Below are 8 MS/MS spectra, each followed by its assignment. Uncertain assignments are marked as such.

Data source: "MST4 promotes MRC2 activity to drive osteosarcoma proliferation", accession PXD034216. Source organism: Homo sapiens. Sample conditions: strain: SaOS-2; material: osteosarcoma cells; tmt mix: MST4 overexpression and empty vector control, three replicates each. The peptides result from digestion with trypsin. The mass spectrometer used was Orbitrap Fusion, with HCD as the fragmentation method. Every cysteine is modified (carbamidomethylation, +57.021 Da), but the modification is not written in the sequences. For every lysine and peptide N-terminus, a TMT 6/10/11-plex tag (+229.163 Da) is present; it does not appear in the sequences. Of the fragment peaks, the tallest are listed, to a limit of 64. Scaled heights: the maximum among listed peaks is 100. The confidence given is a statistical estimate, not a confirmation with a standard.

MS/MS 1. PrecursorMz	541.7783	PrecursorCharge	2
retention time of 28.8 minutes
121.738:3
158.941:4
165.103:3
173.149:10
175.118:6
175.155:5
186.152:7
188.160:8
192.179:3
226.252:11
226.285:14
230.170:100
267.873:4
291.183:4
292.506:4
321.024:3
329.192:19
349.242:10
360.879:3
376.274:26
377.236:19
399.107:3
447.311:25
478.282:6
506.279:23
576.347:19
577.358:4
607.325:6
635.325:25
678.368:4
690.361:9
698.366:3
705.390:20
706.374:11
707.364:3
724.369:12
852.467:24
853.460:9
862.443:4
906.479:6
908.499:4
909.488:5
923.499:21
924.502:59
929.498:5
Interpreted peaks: none
Top candidate: not identified

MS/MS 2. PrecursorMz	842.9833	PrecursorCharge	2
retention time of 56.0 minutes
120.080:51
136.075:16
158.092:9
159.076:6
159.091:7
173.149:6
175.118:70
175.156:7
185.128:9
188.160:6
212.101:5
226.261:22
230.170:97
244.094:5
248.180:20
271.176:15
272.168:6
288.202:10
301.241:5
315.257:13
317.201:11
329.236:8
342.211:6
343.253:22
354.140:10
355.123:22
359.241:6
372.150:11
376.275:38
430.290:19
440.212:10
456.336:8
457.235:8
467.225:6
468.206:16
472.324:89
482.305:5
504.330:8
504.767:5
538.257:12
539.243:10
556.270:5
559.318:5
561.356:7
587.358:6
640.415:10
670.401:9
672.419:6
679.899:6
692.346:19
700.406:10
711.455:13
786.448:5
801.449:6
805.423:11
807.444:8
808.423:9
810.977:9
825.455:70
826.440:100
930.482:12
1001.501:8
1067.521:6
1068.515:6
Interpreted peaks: none
Top candidate: not identified

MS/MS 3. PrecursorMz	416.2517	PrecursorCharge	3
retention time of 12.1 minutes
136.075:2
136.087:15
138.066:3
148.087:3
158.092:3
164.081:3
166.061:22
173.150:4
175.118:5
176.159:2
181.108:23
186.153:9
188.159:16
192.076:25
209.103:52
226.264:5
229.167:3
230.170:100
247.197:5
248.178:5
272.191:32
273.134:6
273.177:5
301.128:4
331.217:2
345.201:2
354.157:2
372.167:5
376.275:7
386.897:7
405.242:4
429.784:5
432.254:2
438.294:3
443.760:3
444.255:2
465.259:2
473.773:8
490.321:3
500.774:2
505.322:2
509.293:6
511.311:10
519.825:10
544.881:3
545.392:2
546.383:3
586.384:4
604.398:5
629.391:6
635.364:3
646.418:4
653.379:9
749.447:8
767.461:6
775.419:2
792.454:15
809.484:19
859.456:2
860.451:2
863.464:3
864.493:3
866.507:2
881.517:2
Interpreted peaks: none
Top candidate: no confident match

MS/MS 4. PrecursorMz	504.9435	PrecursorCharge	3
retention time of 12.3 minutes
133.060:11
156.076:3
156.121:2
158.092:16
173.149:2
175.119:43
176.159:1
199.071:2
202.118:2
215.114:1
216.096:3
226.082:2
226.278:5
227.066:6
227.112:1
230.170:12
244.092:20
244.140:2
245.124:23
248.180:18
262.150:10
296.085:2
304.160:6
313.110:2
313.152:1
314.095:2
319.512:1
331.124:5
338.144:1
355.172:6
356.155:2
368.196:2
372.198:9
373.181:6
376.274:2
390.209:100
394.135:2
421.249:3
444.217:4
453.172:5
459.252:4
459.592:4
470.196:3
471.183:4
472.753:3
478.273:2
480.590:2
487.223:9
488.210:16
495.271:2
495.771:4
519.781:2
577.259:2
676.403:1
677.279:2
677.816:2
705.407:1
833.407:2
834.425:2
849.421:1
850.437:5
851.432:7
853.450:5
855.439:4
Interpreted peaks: none
Top candidate: no reliable match

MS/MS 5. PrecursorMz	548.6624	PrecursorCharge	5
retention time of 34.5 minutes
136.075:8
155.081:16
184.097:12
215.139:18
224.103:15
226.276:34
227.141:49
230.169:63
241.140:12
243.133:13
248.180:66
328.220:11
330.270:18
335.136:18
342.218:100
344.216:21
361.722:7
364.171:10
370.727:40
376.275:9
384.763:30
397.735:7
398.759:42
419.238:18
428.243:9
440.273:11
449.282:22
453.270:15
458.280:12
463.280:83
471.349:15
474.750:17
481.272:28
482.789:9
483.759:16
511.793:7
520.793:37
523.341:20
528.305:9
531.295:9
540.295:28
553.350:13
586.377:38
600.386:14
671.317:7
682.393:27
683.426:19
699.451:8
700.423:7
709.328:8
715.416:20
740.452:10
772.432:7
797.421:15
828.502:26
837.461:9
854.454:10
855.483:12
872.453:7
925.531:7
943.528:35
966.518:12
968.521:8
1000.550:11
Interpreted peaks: none
Top candidate: no peptide assigned

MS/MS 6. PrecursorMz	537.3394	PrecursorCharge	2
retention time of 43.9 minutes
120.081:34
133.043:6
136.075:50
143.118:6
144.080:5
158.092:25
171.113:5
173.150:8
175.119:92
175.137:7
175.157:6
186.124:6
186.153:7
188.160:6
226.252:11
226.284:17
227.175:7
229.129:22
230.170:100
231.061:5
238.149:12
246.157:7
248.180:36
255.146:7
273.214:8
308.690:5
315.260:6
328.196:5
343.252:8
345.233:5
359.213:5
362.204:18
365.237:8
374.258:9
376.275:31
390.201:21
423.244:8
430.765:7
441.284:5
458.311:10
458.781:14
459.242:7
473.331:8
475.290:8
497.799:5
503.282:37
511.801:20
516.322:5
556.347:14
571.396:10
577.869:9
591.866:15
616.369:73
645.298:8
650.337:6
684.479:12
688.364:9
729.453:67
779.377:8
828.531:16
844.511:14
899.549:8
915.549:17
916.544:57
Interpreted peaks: y1 (175.119); y2 (246.157); y4 (458.311); y5 (571.396); y6 (684.479); b1 (390.201); b2 (503.282); b3 (616.369); b4 (729.453); b5 (828.531); b6 (899.549); y1-NH3 (158.092); y2-NH3 (229.129); y3-NH3 (328.196); y4-NH3 (441.284); a1 (362.204); a2 (475.290); int VA-CO (143.118); int VA (171.113); int IL (227.175); imm C(cam) (133.043); cleaved tag (230.170)
Top candidate: CILLVAR
Confidence: probable

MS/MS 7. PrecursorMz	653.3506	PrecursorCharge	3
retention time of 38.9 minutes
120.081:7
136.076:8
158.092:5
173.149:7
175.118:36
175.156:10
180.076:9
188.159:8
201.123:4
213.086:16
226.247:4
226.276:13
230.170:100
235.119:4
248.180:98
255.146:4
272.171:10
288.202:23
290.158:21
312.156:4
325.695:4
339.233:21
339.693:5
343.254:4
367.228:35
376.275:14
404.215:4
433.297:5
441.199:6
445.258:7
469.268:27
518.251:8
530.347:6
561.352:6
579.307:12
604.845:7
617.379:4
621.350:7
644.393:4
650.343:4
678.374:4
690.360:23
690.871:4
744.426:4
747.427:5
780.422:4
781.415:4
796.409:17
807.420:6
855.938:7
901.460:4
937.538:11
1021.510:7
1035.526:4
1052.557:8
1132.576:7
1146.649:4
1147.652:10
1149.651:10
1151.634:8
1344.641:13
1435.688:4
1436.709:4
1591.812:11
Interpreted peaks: none
Top candidate: not identified

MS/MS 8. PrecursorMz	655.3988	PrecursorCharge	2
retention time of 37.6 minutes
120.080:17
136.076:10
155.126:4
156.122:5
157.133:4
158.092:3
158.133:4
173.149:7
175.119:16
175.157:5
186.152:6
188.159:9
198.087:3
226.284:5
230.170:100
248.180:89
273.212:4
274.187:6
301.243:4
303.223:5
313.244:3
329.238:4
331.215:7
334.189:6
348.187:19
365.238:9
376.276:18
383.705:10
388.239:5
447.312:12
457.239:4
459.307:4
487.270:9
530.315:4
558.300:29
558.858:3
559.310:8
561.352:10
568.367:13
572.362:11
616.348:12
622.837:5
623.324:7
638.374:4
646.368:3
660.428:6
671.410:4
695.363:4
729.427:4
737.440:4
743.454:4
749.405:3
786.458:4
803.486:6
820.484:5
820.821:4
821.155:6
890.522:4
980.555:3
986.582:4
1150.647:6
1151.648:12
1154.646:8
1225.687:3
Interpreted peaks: none
Top candidate: no confident match